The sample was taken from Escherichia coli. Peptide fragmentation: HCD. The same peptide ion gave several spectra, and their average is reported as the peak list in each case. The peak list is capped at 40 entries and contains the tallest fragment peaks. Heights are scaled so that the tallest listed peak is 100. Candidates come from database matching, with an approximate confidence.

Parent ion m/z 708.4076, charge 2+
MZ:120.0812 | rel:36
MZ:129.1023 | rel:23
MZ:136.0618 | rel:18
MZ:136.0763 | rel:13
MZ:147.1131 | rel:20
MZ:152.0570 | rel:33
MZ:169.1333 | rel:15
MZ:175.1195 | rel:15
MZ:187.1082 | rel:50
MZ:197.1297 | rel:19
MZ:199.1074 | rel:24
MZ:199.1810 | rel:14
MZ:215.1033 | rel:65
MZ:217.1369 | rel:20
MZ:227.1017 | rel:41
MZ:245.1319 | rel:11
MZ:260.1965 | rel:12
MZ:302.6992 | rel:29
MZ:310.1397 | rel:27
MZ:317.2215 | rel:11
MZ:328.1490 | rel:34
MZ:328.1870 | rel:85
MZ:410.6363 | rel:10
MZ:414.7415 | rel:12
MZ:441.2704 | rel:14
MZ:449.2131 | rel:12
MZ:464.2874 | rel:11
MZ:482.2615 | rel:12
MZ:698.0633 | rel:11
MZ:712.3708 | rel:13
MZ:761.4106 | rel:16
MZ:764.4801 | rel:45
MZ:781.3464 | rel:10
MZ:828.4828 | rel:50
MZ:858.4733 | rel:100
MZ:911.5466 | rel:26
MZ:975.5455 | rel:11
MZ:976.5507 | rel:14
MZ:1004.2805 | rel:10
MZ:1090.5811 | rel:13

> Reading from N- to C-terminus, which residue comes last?
Lysine [K].

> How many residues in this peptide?
12 residues long.

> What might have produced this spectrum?
1. DVILFPAM[Oxidation]RPLK: 99%

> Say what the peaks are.
y1 = 147.1131, y2 = 260.1965, y7 = 828.4828, y7++ = 414.7415, y8 = 975.5455, b2 = 215.1033, b3 = 328.1870, b4 = 441.2704, y1-H2O = 129.1023, y7-CH4SO = 764.4801, y8-CH4SO = 911.5466, a2 = 187.1082, F immonium = 120.0812, y8 isotope = 976.5507

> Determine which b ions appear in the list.
b2, b3 and b4.

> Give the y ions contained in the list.
y1, y2, y7 and y8.

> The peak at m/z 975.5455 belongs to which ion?
m/z 975.5455 is identified as y8, representing the last 8 residues (FPAMRPLK), charge 1+.